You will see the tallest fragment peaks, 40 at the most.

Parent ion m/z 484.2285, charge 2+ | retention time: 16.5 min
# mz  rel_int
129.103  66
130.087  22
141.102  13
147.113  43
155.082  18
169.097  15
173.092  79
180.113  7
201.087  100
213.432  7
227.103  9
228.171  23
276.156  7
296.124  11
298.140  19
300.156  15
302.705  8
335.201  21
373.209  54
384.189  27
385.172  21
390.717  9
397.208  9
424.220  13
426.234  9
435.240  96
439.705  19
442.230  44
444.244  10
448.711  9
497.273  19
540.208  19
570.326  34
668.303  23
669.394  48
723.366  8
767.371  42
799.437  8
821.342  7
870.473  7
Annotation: 147.11 y1, 276.16 y2, 373.21 y3, 540.21 y4, 668.30 y5, 767.37 y6, 384.19 y6²⁺, 448.71 y7²⁺, 201.09 b2, 300.16 b3, 821.34 b7, 129.10 y1-H2O, 130.09 y1-NH3, 442.23 y4-H3PO4, 570.33 y5-H3PO4, 669.39 y6-H3PO4, 335.20 y6-H3PO4²⁺, 439.71 y7-H2O²⁺, 497.27 b5-H3PO4, 723.37 b7-H3PO4, 173.09 a2, 435.24 p-H3PO4²⁺, 227.10 internal-PE, 228.17 internal-VK
Possible sequences:
1. AEVKS(ph)PEK - 99%
Modified residues: phosphorylation on S5
Elemental formula: C38H67N10O17P
Theoretical neutral mass: 966.4423 Da
Precursor error: +0.1 ppm
Explained intensity: 82%
Backbone bonds with an ion: 7 of 7
Protein: Neurofilament heavy polypeptide (NEFH, P12036)
Termini: one end was not made by the enzyme

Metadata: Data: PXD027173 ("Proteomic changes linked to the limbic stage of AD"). The sample was obtained from Homo sapiens. Recorded for this sample: material: brain tissue, hippocampal formation; clinical group: Alzheimer's disease (Braak stage III-IV); extract: Fe(III)-IMAC phosphopeptide enrichment. Cleaved with trypsin. Note that the data were acquired on Q Exactive HF with HCD fragmentation.